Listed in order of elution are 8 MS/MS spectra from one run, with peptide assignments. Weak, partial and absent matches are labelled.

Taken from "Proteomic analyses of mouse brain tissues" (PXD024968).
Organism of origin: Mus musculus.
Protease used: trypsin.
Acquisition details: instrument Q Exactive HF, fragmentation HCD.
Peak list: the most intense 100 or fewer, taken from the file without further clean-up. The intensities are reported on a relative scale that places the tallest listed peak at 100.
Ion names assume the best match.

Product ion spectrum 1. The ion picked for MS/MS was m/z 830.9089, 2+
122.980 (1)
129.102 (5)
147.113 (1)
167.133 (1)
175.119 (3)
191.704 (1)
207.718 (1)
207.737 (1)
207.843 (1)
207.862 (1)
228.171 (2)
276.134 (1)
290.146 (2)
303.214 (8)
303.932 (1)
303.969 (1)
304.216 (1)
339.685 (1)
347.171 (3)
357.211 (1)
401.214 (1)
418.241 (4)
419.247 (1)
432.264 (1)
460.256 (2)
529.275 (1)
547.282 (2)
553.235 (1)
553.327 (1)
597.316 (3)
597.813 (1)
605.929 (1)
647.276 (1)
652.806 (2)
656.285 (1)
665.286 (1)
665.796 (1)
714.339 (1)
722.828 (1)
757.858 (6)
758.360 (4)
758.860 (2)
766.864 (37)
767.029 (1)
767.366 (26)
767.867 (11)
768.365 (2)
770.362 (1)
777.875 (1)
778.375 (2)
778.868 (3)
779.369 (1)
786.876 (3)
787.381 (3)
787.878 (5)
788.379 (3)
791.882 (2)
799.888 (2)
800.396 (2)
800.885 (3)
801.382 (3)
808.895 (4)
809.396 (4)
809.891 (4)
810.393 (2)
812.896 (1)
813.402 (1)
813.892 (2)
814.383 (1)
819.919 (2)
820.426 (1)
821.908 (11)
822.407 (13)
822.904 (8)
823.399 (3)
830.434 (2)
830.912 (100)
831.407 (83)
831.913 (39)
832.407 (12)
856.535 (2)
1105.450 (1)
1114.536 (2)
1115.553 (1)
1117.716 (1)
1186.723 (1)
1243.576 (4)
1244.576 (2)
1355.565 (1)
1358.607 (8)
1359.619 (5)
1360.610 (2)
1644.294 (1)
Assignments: {"147.113": "y1 +K", "303.214": "y2 +R", "418.241": "y3 +D", "547.282": "y4 +E", "652.806": "y10^2", "228.171": "b2 +VK", "357.211": "b3 +E", "1114.536": "b9", "1243.576": "b10 +E", "1358.607": "b11 +D", "757.858": "b12^2 +R", "129.102": "y1-18", "401.214": "y3-17", "529.275": "y4-18", "821.908": "prec-18^2", "830.912": "prec^2", "304.216": "y2 isotope", "419.247": "y3 isotope", "758.360": "b12^2 isotope", "758.860": "b12^2 2nd isotope", "822.407": "prec-18^2 isotope", "822.904": "prec-18^2 2nd isotope", "823.399": "prec-18^2 3rd isotope", "831.407": "prec^2 isotope", "831.913": "prec^2 2nd isotope", "832.407": "prec^2 3rd isotope", "1244.576": "b10 isotope", "1359.619": "b11 isotope", "1360.610": "b11 2nd isotope"}
Top hit: VKELVYQTEEDRK + an aluminium ion in place of three protons (+23.958 Da) (site open) (85%); or KVELVYQTEEDRK, carrying an aluminium ion in place of three protons (+23.958 Da) at an undetermined site (5%)
The order of two neighbouring residues is in doubt.

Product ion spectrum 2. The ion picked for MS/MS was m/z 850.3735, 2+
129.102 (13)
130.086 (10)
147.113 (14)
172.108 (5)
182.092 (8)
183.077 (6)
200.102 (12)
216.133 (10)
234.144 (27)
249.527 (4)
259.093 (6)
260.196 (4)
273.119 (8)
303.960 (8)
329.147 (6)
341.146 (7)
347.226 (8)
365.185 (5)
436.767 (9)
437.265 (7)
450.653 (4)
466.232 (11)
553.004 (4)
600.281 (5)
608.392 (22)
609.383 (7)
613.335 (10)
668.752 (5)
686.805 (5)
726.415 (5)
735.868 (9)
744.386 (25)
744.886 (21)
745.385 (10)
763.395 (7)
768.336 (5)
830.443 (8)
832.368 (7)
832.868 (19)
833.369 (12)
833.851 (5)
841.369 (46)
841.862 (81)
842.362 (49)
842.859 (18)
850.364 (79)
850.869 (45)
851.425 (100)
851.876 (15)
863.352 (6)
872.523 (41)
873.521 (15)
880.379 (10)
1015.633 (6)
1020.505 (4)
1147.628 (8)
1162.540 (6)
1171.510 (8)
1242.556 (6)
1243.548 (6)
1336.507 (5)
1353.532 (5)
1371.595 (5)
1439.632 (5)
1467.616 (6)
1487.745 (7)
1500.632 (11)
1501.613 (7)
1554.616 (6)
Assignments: {"147.113": "y1 +K", "234.144": "y2 +S", "347.226": "y3 +L", "763.395": "y7", "1020.505": "y9 +EQ", "1171.510": "y10 +E[Cation:Na]", "1242.556": "y11 +A", "1371.595": "y12 +E", "1500.632": "y13 +E", "200.102": "b2 +QA", "329.147": "b3 +E", "1353.532": "b12", "129.102": "y1-18", "130.086": "y1-17", "216.133": "y2-18", "182.092": "b2-18", "183.077": "b2-17", "1336.507": "b12-17", "172.108": "a2", "841.369": "prec-18^2", "841.862": "prec-17^2", "259.093": "EE internal", "842.362": "prec-17^2 isotope", "842.859": "prec-17^2 2nd isotope"}
Top hit: QAEEAEEQSNTNLSK + a sodium ion in place of a proton (+21.982 Da) (site open) (90%)

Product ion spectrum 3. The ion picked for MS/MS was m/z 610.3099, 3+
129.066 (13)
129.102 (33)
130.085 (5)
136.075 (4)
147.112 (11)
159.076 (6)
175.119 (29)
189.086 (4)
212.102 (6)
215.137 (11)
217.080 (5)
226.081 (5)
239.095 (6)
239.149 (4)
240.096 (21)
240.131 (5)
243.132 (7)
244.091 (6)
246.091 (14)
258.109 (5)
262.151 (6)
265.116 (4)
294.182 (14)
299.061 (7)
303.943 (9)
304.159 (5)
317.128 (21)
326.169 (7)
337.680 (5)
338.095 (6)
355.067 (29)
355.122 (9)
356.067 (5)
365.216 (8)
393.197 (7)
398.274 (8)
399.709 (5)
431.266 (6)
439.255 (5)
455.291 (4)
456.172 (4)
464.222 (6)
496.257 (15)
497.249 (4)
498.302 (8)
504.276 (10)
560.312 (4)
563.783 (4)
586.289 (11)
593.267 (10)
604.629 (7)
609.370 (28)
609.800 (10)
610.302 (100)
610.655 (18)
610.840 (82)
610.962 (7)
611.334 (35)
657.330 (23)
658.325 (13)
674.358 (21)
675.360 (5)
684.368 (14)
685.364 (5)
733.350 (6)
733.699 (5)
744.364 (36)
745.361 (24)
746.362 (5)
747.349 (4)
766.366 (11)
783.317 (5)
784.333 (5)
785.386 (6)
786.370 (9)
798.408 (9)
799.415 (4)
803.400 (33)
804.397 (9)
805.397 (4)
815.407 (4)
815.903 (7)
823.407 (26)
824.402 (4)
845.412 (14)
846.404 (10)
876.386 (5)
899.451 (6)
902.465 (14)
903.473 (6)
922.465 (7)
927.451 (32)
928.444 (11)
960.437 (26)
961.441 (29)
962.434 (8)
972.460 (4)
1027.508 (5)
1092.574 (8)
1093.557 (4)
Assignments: {"175.119": "y1 +R", "431.266": "y3 +QK", "560.312": "y4 +E", "674.358": "y5 +N", "337.680": "y5^2", "803.400": "y6 +E", "902.465": "y7 +V", "498.302": "b4", "684.368": "b5 +E[Carbamidomethyl]", "798.408": "b6 +N", "399.709": "b6^2", "927.451": "b7 +E", "464.222": "b7^2", "657.330": "y5-17", "785.386": "y6-18", "786.370": "y6-17", "393.197": "y6-18^2", "239.149": "b2-17", "899.451": "a7", "604.629": "prec-17^3", "675.360": "y5 isotope", "799.415": "b6 isotope", "804.397": "y6 isotope", "805.397": "y6 2nd isotope", "903.473": "y7 isotope"}
Top hit: VRELE[Carbamidomethyl]NEVENEQKR (70%); or anything else (30%)

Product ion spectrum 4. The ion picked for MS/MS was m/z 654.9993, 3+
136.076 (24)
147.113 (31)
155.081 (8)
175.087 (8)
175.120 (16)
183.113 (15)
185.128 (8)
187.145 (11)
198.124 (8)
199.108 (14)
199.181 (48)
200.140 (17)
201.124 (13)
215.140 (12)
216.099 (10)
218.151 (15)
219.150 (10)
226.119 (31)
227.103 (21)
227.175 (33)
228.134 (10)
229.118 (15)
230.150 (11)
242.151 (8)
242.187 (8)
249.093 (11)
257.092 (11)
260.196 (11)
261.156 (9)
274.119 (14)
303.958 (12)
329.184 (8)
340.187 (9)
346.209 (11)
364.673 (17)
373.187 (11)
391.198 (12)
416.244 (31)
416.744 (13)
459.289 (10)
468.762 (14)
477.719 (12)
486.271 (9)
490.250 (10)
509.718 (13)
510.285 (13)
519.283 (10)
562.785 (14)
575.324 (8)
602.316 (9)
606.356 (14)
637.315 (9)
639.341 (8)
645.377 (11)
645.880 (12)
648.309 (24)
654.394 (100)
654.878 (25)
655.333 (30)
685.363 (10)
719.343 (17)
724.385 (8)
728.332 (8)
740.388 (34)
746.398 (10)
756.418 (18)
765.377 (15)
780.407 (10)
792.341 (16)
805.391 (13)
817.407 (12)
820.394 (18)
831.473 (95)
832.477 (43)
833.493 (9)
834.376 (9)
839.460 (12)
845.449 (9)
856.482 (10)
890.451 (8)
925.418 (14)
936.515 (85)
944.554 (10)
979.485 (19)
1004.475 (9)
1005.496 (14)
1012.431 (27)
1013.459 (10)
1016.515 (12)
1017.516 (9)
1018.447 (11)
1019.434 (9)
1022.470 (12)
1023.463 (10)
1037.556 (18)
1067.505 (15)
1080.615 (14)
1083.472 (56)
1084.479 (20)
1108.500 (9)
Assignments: {"147.113": "y1 +K", "218.151": "y2 +A", "346.209": "y3 +Q", "459.289": "y4 +I", "230.150": "y4^2", "606.356": "y5 +F", "831.473": "y7 +PQ", "416.244": "y7^2", "944.554": "y8 +L", "792.341": "b6", "1018.447": "b8 +PE", "509.718": "b8^2", "200.140": "y2-18", "201.124": "y2-17", "329.184": "y3-17", "728.332": "b6-64", "340.187": "PEL internal", "373.187": "PQF internal", "486.271": "LPQF internal", "685.363": "PQFIQA internal", "136.076": "imm. Y", "416.744": "y7^2 isotope", "832.477": "y7 isotope"}
Top hit: HKYTM[Oxidation]DPELPQFIQAK picked at isotope +1 (99%)

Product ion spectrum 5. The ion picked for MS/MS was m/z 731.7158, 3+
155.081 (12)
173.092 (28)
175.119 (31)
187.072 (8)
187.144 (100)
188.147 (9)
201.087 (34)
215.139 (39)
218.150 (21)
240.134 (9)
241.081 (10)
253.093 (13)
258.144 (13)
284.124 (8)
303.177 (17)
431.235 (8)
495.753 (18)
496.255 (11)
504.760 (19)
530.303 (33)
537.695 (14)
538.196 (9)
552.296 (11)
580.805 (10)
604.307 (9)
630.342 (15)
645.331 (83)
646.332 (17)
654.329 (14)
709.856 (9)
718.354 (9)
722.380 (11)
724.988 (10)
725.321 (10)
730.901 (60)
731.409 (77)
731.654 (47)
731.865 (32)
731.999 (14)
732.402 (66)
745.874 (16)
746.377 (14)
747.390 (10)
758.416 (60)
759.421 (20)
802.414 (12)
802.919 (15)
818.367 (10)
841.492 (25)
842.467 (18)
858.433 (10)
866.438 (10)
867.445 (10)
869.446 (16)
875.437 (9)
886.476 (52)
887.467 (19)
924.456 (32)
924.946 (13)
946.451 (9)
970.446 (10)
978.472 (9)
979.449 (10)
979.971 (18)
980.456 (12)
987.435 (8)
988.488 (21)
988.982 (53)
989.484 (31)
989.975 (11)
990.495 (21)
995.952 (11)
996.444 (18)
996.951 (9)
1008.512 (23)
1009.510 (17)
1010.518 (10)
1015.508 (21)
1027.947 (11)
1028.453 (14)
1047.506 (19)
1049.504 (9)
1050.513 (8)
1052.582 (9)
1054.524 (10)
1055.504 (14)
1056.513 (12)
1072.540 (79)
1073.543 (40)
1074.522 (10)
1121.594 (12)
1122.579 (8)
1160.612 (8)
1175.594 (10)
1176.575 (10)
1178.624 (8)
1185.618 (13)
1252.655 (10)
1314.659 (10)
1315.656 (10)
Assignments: {"175.119": "y1 +R", "303.177": "y2 +Q", "530.303": "y4 +NL", "645.331": "y5 +D", "758.416": "y6 +I", "886.476": "y7 +Q", "1015.508": "y8 +E", "1072.540": "y9 +G", "1185.618": "y10 +L", "1314.659": "y11 +E", "1008.512": "b9", "504.760": "b9^2", "1121.594": "b10 +L", "1178.624": "b11 +G", "654.329": "b12^2 +E", "718.354": "b13^2 +Q", "869.446": "y7-17", "1054.524": "y9-18", "1055.504": "y9-17", "431.235": "b8-18^2", "495.753": "b9-18^2", "552.296": "b10-18^2", "1160.612": "b11-18", "580.805": "b11-18^2", "709.856": "b13-17^2", "240.134": "SVA-18 internal", "258.144": "SVA internal", "496.255": "b9-18^2 isotope", "646.332": "y5 isotope", "759.421": "y6 isotope", "1009.510": "b9 isotope", "1010.518": "b9 2nd isotope", "1056.513": "y9-17 isotope", "1073.543": "y9 isotope", "1315.656": "y11 isotope"}
Top hit: [Acetyl]-KKHADSVAELGEQIDNLQR (85%); or anything else (15%)

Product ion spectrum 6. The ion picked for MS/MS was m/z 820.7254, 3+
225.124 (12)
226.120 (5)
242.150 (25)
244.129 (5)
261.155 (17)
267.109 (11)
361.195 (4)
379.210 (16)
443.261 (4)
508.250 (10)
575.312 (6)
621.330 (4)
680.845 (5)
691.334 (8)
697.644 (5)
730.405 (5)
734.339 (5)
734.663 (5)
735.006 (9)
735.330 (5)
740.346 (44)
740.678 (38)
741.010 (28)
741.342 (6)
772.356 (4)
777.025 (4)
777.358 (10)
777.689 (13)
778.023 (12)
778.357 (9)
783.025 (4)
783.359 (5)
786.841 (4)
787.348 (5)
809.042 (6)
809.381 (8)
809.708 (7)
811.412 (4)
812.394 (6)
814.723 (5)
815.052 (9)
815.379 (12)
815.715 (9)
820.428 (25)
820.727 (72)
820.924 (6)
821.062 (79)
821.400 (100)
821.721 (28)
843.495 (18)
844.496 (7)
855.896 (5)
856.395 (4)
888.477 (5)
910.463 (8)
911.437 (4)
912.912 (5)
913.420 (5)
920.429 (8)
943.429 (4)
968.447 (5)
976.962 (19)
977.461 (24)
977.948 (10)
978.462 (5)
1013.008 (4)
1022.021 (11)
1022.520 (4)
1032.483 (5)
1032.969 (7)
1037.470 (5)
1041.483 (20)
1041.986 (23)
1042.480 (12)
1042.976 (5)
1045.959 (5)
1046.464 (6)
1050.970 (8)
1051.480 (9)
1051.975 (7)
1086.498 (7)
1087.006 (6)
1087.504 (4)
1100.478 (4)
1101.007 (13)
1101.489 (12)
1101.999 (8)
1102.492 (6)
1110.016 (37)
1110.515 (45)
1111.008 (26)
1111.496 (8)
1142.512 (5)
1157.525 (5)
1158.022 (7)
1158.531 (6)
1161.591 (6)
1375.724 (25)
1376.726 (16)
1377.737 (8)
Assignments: {"261.155": "y2 +NK", "575.312": "y5 +SQV", "888.477": "y8 +IAE", "855.896": "y15^2", "920.429": "y16^2 +E", "976.962": "y17^2 +L", "1041.483": "y18^2 +E", "1110.016": "y19^2 +H", "740.346": "y19^3", "783.025": "y20^3 +Q", "242.150": "b2 +IQ", "379.210": "b3 +H", "508.250": "b4 +E", "621.330": "b5 +L", "1101.489": "b9", "786.841": "b13^2", "943.429": "b16^2 +IAE", "1050.970": "b18^2 +SQ", "1157.525": "b20^2 +VN", "244.129": "y2-17", "968.447": "y17-17^2", "1032.483": "y18-18^2", "1032.969": "y18-17^2", "1101.007": "y19-18^2", "225.124": "b2-17", "361.195": "b3-18", "977.948": "b17-18^2", "814.723": "prec-18^3", "815.052": "prec-17^3", "820.727": "prec^3", "267.109": "HE internal", "740.678": "y19^3 isotope", "741.010": "y19^3 2nd isotope", "741.342": "y19^3 3rd isotope", "783.359": "y20^3 isotope", "787.348": "b13^2 isotope", "815.379": "prec-17^3 isotope", "815.715": "prec-17^3 2nd isotope", "821.062": "prec^3 isotope", "821.400": "prec^3 2nd isotope", "856.395": "y15^2 isotope", "977.461": "y17^2 isotope", "1041.986": "y18^2 isotope", "1042.480": "y18^2 2nd isotope", "1042.976": "y18^2 3rd isotope", "1051.480": "b18^2 isotope", "1051.975": "b18^2 2nd isotope", "1102.492": "b9 isotope", "1110.515": "y19^2 isotope", "1111.008": "y19^2 2nd isotope", "1158.022": "b20^2 isotope", "1158.531": "b20^2 2nd isotope"}
Top hit: IQHELEEAEERADIAESQVNK with a sodium ion in place of a proton (+21.982 Da) (unlocalised) (45%); or LQHELEEAEERADIAESQVNK + a sodium ion in place of a proton (+21.982 Da) (site open) (45%)
The I/L forms fit the peaks equally well.

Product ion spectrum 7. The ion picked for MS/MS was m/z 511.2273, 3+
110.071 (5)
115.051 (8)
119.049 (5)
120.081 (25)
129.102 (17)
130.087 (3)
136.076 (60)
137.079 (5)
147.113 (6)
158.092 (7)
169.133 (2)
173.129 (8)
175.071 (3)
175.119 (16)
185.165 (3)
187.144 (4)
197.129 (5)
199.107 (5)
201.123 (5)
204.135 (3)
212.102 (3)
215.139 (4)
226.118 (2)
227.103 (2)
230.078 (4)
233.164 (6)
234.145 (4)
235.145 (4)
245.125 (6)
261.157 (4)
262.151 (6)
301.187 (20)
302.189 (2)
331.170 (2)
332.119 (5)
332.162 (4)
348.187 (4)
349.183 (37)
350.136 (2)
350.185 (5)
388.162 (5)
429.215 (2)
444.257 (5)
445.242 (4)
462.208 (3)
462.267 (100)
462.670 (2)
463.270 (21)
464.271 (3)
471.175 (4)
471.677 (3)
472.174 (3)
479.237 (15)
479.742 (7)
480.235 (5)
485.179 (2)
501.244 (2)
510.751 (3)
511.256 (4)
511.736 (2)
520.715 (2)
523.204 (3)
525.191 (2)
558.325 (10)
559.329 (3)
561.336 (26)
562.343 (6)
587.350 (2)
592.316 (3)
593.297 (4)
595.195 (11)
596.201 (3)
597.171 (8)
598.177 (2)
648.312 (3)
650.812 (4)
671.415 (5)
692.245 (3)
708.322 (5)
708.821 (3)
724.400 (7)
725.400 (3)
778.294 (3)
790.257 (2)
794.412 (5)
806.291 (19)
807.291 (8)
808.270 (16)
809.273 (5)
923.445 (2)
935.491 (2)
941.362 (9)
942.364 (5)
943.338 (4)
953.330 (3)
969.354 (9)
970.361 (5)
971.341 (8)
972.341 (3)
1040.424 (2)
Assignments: {"175.119": "y1 +R", "262.151": "y2 +S", "349.183": "y3 +S", "462.267": "y4 +L", "561.336": "y5 +V", "724.400": "y6 +Y", "935.491": "y8 +PN", "115.051": "b2 +GG", "230.078": "b3 +D", "597.171": "b6 +DLD[Cation:Al]", "808.270": "b8 +PN", "971.341": "b9 +Y", "158.092": "y1-17", "245.125": "y2-17", "331.170": "y3-18", "332.162": "y3-17", "444.257": "y4-18", "445.242": "y4-17", "790.257": "b8-18", "953.330": "b9-18", "943.338": "a9", "173.129": "LS-28 internal", "175.071": "SS internal", "201.123": "LS internal", "212.102": "PN internal", "136.076": "imm. Y", "137.079": "imm. Y isotope", "350.185": "y3 isotope", "463.270": "y4 isotope", "464.271": "y4 2nd isotope", "562.343": "y5 isotope", "598.177": "b6 isotope", "725.400": "y6 isotope", "809.273": "b8 isotope", "972.341": "b9 isotope"}
Top hit: GGDDLDPNYVLSSR and an aluminium ion in place of three protons (+23.958 Da), position not fixed by the fragments (90%)

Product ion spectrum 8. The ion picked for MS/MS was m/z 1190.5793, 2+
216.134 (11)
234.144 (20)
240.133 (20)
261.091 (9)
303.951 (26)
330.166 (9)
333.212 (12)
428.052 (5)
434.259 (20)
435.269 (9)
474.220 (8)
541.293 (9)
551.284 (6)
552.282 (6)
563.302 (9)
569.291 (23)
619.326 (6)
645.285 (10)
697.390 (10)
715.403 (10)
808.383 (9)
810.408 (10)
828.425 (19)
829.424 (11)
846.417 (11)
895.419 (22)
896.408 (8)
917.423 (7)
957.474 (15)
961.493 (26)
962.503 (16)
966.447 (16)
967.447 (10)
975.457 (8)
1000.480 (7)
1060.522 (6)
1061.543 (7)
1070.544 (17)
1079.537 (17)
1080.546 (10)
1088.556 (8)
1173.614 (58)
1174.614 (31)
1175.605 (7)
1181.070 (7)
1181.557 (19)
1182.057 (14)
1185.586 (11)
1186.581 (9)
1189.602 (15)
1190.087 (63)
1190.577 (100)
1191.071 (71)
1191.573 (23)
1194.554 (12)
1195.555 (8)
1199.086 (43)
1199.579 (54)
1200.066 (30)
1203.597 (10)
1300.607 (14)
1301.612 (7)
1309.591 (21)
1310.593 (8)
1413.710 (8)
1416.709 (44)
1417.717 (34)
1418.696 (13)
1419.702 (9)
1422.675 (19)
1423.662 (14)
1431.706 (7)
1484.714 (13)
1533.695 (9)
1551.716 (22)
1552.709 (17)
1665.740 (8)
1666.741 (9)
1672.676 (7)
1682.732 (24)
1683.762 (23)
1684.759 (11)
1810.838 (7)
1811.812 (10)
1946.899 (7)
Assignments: {"1309.591": "y11", "1422.675": "y12 +L", "1551.716": "y13 +E", "828.425": "b7", "957.474": "b8 +E", "1070.544": "b9 +L", "1533.695": "y13-18", "810.408": "b7-18", "1181.070": "prec-18^2", "1181.557": "prec-17^2", "829.424": "b7 isotope", "1182.057": "prec-17^2 isotope", "1310.593": "y11 isotope", "1552.709": "y13 isotope"}
Top hit: LITHFESELHFSSPC[Carbamidomethyl]FANSR picked at isotope +1 (20%); or C[Carbamidomethyl]HPVNAAAQPEKEGTVEQRMK (10%); or anything else (70%)
More than one sequence is compatible with the scan.